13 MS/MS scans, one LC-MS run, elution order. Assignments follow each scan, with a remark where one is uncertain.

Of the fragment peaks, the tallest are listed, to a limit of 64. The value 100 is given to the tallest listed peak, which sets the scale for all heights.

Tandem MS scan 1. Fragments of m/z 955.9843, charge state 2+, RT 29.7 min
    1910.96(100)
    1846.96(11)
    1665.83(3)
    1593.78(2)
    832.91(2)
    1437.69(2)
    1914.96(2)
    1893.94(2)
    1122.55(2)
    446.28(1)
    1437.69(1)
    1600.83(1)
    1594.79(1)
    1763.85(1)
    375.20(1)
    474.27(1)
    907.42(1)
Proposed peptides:
- FVAGVTDVSKEM[Oxidation]GGIQEK: 90%
Formula: C82H135N21O29S | Theoretical neutral mass: 1909.9455 Da | Matched intensity: 84% | Cleavages seen: 6 of 17 | Source protein: PorT family protein (D1632_11095, A0A3M7LBI4) | Location: 166-183 | Neutral mass: 1909.954 Da
Peaks accounted for:
375.20 → b4
446.28 → a5
474.27 → b5
832.91 → y16^2
907.42 → y8
1122.55 → y10
1437.69 → y13
1593.78 → y15
1594.79 → y15 M+1
1910.96 → parent

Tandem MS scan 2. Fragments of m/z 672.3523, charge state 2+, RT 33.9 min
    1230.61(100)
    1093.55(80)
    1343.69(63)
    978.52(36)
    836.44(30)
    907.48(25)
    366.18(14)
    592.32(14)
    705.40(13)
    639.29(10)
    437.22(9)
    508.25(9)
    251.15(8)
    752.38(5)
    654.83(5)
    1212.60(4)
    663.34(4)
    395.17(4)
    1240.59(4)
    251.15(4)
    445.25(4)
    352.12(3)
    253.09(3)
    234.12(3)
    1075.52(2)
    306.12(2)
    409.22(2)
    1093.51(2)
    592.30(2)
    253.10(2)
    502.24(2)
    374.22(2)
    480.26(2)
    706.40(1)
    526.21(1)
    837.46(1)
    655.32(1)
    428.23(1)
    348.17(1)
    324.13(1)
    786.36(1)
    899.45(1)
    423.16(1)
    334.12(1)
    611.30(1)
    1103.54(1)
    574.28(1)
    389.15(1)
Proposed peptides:
- IHDAAMLFAQAR: 99%
Formula: C59H94N18O16S | Theoretical neutral mass: 1342.6816 Da | Matched intensity: 91% | Cleavages seen: 8 of 11 | Neutral mass: 1342.690 Da
Peaks accounted for:
251.15 → b2
253.10 → int HD
324.13 → int HDA
348.17 → b3-H2O
366.18 → b3
389.15 → int DAAM
395.17 → int HDAA
409.22 → a4
428.23 → y4-NH3
437.22 → b4
445.25 → y4
480.26 → a5
508.25 → b5
592.32 → y5
611.30 → a6
639.29 → b6
663.34 → parent-H2O^2
705.40 → y6
752.38 → b7
836.44 → y7
899.45 → b8
907.48 → y8
978.52 → y9
1093.55 → y10
1212.60 → y11-H2O
1230.61 → y11
1343.69 → parent

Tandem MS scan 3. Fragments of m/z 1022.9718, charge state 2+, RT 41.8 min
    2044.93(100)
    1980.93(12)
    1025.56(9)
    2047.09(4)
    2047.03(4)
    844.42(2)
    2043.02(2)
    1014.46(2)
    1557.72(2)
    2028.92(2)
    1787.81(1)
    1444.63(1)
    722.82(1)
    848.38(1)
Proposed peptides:
- AWTELKDTHDFFM[Oxidation]MTR: 45%
- AWTELKDTHDFFMM[Oxidation]TR: 40%
The peaks do not settle the modification site.
Source protein: Hemin-degrading factor (D1632_13115, A0A3M7L732) | Location: 190-205 | Neutral mass: 2043.929 Da
Peaks accounted for under the best match:
722.82 → y11^2
844.42 → b7
848.38 → y6
1444.63 → y11
1557.72 → y12
1787.81 → y14
2044.93 → parent

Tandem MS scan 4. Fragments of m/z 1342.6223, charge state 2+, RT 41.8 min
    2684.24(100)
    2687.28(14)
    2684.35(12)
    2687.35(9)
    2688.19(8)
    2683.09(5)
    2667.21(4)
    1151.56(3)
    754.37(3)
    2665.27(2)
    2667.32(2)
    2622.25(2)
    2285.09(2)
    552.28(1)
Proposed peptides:
- NGETTLEGDLIAM[Oxidation]GDPNSVTTYNQK: 60%
- something unlisted: 40%
Neutral mass: 2683.230 Da
Peaks accounted for:
552.28 → y4
754.37 → y6
1151.56 → y10
2684.24 → parent

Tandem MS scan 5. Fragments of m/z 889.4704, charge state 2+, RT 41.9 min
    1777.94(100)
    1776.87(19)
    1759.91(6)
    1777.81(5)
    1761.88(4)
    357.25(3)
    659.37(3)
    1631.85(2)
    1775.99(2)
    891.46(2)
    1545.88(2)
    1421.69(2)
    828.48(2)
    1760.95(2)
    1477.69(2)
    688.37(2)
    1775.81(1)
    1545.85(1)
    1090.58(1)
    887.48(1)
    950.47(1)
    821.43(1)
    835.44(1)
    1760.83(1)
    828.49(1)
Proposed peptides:
- MTLDKVFDKVEDPIK: 90%
Formula: C80H132N18O25S | Theoretical neutral mass: 1776.9332 Da | Matched intensity: 71% | Cleavages seen: 7 of 14 | Neutral mass: 1776.926 Da
Peaks accounted for:
357.25 → y3
659.37 → y11^2
688.37 → b6
828.48 → y7
835.44 → b7
950.47 → b8
1090.58 → y9
1421.69 → b12
1545.85 → y13
1631.85 → b14
1777.94 → parent

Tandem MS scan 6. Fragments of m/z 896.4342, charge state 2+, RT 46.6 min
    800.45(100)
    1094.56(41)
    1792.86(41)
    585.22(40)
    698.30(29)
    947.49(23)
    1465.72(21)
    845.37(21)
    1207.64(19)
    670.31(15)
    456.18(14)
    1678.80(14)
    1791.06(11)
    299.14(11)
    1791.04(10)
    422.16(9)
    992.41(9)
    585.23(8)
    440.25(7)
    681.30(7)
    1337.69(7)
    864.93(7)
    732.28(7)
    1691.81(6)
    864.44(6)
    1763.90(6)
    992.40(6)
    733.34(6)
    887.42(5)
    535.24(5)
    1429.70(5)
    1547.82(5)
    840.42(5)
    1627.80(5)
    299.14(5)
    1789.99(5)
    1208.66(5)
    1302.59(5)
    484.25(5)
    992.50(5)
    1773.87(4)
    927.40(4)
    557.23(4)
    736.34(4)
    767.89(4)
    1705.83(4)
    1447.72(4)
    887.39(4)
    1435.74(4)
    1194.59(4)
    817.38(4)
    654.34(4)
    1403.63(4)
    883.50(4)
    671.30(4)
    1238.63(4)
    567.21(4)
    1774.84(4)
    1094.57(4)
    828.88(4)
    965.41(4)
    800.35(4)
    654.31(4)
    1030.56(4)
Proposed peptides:
- YYEEIFM[Oxidation]PNSELIK: 90%
Formula: C83H122N16O26S | Theoretical neutral mass: 1790.8437 Da | Matched intensity: 59% | Cleavages seen: 6 of 13 | Neutral mass: 1790.854 Da
Peaks accounted for:
299.14 → a2
422.16 → int YEE
456.18 → b3
535.24 → int YEEI
557.23 → a4
567.21 → b4-H2O
585.22 → b4
654.34 → int PNSELI
670.31 → a5
698.30 → b5
800.45 → y7
817.38 → a6
845.37 → b6
887.42 → parent-H2O^2
947.49 → y8
992.41 → b7
1030.56 → y9-CH4SO
1094.56 → y9
1207.64 → y10
1447.72 → y12-H2O
1465.72 → y12

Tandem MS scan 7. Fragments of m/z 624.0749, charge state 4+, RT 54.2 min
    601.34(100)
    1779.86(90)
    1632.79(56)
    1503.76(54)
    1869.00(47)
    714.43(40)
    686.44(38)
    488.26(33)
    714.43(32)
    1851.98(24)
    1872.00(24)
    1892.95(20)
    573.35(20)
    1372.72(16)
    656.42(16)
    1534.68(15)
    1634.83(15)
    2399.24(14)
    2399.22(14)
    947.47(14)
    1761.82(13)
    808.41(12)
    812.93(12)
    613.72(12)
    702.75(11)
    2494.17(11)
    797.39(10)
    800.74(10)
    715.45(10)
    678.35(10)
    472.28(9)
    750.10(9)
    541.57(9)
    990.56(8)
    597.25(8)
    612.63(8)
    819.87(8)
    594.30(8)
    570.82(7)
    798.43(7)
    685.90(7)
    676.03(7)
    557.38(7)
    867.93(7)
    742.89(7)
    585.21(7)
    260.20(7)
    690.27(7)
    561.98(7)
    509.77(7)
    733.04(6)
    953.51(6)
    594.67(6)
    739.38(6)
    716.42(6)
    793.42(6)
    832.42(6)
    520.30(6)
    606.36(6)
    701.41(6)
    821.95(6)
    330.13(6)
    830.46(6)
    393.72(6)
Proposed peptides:
- RYPAIIFEMEREAGDQILDVK: 90%
Formula: C111H177N29O34S | Theoretical neutral mass: 2492.2733 Da | Matched intensity: 49% | Cleavages seen: 8 of 20 | Source protein: Probable ATP-binding protein YbiT (D1631_01175, A0A3M7LGC0) | Location: 303-323 | Neutral mass: 2492.270 Da
Peaks accounted for:
488.26 → b4
573.35 → a5
601.34 → b5
678.35 → y12-NH3^2
686.44 → a6
714.43 → b6
715.45 → y6
830.46 → y7
832.42 → b14^2
1372.72 → y12
1503.76 → y13
1632.79 → y14
1761.82 → b15-NH3
1779.86 → y15
1892.95 → y16

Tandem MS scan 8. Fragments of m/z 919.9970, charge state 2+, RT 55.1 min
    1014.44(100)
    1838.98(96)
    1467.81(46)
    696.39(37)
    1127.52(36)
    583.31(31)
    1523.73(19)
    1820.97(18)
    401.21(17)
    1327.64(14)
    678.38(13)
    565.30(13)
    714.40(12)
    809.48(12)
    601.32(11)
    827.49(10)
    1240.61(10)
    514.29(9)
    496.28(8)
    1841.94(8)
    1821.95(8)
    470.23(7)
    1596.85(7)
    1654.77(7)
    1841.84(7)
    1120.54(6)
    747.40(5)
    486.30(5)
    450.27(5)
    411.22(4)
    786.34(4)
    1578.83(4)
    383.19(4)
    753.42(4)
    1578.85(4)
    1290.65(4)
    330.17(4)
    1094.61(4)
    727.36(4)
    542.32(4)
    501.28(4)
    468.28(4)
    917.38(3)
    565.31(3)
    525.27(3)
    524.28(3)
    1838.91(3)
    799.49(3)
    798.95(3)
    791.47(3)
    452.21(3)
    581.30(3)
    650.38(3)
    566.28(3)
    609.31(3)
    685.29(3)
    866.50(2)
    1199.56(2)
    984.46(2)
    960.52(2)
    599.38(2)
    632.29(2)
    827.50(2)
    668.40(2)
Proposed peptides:
- ELEPYLDLISKDLYK: 90%
Formula: C86H135N17O27 | Theoretical neutral mass: 1837.9713 Da | Matched intensity: 25% | Cleavages seen: 6 of 14 | Neutral mass: 1837.979 Da
Peaks accounted for:
632.29 → b5
727.36 → b6-H2O
753.42 → y6
866.50 → y7
1094.61 → y9
1467.81 → y12
1578.85 → y13-H2O
1596.85 → y13
1838.98 → parent
Likely co-fragmented peptide: ATIDLSIIPMTC[Carbamidomethyl]GSSFK/2 at m/z 920.97, with b4 401.21, b5 514.29, y5 525.27, b6 601.32, b7 714.40, y7 786.34, b8 827.49, y8 917.38, y9 1014.44, y10 1127.52, y11 1240.61, y12 1327.64

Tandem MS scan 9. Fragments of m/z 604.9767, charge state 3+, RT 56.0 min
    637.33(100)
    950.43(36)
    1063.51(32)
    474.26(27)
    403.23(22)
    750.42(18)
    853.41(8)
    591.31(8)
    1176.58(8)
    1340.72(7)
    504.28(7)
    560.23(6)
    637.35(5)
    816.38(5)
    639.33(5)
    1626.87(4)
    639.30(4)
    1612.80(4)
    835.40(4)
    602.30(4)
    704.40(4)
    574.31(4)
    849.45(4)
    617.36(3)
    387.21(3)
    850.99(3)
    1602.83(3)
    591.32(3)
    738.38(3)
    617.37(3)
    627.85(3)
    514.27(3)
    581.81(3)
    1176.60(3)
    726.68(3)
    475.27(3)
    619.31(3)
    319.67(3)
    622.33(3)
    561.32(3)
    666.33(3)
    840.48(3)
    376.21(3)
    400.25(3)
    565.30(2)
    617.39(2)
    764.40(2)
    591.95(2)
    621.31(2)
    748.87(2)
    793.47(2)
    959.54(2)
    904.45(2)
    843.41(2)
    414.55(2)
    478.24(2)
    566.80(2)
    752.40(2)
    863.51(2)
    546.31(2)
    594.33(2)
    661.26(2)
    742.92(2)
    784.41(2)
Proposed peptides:
- [Gln->pyro-Glu]-QVDFSKFDLIYAGAQK: 99%
Formula: C85H125N19O25 | Theoretical neutral mass: 1811.9094 Da | Matched intensity: 62% | Cleavages seen: 9 of 15 | Source protein: Phosphoserine aminotransferase (serC, A0A3M7LCU4) | Location: 178-193 | Neutral mass: 1811.908 Da
Peaks accounted for:
403.23 → y4
474.26 → y5
504.28 → int KFDL
560.23 → b5
637.33 → y6
750.42 → y7
835.40 → b7
863.51 → y8
950.43 → b8
1063.51 → b9
1176.60 → b10
1340.72 → y12
1602.83 → y14

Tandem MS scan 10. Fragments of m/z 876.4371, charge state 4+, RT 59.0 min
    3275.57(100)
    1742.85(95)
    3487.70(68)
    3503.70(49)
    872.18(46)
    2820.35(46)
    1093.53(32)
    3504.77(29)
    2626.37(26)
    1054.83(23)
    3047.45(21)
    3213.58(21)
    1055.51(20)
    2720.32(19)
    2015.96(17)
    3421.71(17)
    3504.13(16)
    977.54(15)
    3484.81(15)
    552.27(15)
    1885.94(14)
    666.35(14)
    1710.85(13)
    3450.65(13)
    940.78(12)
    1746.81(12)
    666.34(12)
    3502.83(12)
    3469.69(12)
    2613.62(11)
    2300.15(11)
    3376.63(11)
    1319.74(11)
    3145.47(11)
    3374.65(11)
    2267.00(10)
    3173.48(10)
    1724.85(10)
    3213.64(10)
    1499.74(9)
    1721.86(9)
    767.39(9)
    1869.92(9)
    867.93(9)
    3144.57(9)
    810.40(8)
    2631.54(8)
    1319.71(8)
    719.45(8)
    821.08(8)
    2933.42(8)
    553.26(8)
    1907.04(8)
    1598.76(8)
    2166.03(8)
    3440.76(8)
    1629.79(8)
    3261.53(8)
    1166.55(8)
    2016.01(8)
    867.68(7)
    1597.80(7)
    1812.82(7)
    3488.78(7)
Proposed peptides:
- QVLDNLTMEKSDLEM[Oxidation]QYETLQEELM[Oxidation]ALKK: 60%
- QVLDNLTM[Oxidation]EKSDLEMQYETLQEELM[Oxidation]ALKK: 25%
The peaks do not settle the modification site.
Source protein: Keratin, type I cytoskeletal 9 (KRT9, P35527) | Location: 262-290 | Neutral mass: 3501.719 Da
Peaks accounted for under the best match:
553.26 → b5-NH3
666.35 → b6-NH3
719.45 → y6
767.39 → b7-NH3
872.18 → parent-NH3^4
940.78 → y23^3
977.54 → y8
1054.83 → y26^3
1319.74 → y11
1598.76 → b14-H2O
1629.79 → y27-NH3^2
1721.86 → y14-H2O
1746.81 → b15-NH3
1869.92 → y15-NH3
2015.96 → y16
2267.00 → b19-H2O
2820.35 → y23
2933.42 → y24
3047.45 → y25
3145.47 → y26-NH3
3275.57 → y27
3374.65 → y28

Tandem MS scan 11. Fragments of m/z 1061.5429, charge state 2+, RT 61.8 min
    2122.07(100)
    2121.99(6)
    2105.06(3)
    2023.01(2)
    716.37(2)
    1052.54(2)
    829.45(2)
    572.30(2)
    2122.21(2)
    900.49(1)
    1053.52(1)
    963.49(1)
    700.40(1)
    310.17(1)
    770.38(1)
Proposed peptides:
- VPFLDKEFMDIAMNLNPK: 90%
Formula: C97H152N22O27S2 | Theoretical neutral mass: 2121.0639 Da | Matched intensity: 90% | Cleavages seen: 7 of 17 | Neutral mass: 2121.071 Da
Peaks accounted for:
572.30 → b5
700.40 → b6
716.37 → y6
770.38 → y7-NH3
829.45 → b7
900.49 → y8
963.49 → y16^2
1052.54 → parent-H2O^2
2023.01 → y17
2122.07 → parent

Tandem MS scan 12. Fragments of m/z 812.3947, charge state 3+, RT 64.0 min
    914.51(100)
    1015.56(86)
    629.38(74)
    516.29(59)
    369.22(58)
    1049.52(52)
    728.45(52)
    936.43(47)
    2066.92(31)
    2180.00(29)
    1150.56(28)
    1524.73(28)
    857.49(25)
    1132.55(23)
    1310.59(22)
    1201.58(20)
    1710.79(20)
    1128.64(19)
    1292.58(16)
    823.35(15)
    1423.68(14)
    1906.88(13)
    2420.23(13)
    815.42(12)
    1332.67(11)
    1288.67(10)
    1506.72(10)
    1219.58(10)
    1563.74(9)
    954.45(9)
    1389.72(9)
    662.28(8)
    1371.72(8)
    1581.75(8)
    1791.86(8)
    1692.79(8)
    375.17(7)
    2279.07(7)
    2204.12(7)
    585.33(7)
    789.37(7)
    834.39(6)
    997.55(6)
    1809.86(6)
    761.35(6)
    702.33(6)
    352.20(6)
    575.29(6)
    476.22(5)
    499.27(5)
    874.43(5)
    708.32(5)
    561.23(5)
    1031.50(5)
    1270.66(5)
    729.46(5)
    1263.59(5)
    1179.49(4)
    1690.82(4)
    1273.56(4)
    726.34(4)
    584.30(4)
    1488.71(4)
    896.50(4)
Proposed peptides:
- GVVIC[Carbamidomethyl]DTLEEAEATIHDFM[Oxidation]IR: 90%
Formula: C104H167N27O36S2 | Theoretical neutral mass: 2434.1508 Da | Matched intensity: 10% | Cleavages seen: 8 of 20 | Source protein: Phosphoribosylamine--glycine ligase (purD, A0A3M7LCL0) | Location: 150-170 | Neutral mass: 2434.162 Da
Peaks accounted for:
789.37 → y13^2
834.39 → y6
1031.50 → y8-NH3
1690.82 → y14
1791.86 → y15
1906.88 → y16
2066.92 → y17
2180.00 → y18
2279.07 → y19

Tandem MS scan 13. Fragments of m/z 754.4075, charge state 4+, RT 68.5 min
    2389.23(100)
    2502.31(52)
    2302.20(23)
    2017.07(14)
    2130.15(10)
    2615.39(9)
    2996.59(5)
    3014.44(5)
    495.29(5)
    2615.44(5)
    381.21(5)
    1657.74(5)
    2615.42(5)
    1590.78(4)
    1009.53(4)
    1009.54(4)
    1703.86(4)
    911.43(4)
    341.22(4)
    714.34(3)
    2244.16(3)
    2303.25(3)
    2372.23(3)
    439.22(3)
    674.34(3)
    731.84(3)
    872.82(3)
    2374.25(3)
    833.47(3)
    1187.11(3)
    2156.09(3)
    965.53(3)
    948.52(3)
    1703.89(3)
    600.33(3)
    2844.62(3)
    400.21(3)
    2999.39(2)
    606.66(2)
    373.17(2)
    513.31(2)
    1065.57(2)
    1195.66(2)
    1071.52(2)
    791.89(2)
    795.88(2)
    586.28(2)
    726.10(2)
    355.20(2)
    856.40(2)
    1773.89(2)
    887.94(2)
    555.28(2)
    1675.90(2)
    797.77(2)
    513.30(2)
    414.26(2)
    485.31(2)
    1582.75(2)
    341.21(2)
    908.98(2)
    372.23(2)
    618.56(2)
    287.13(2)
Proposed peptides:
- ATGGLLISGDISLILKDYINKDQFYEK: 99%
Formula: C138H220N32O43 | Theoretical neutral mass: 3013.6012 Da | Matched intensity: 71% | Cleavages seen: 17 of 26 | Neutral mass: 3013.601 Da
Peaks accounted for:
287.13 → b4
341.22 → int GGLL
372.23 → a5
373.17 → int ISGD
400.21 → b5
439.22 → y3
485.31 → a6
495.29 → b6-H2O
513.30 → b6
586.28 → y4
674.34 → y10^2
714.34 → y5
731.84 → y11^2
795.88 → y12^2
908.98 → y14^2
965.53 → y15^2
1065.57 → y17^2
1071.52 → y8
1590.78 → y12
1703.86 → y13
2017.07 → y16
2130.15 → y17
2302.20 → y19
2372.23 → y20-NH3
2389.23 → y20
2502.31 → y21
2615.39 → y22

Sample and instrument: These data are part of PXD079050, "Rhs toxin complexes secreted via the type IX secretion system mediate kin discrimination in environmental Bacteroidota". Material from Chryseobacterium nematophagum was analysed. The sample: material: culture supernatant (secreted proteins); time: overnight culture; extract: TCA precipitation. The protease here was trypsin. The mass spectrometer used for acquisition was timsTOF HT.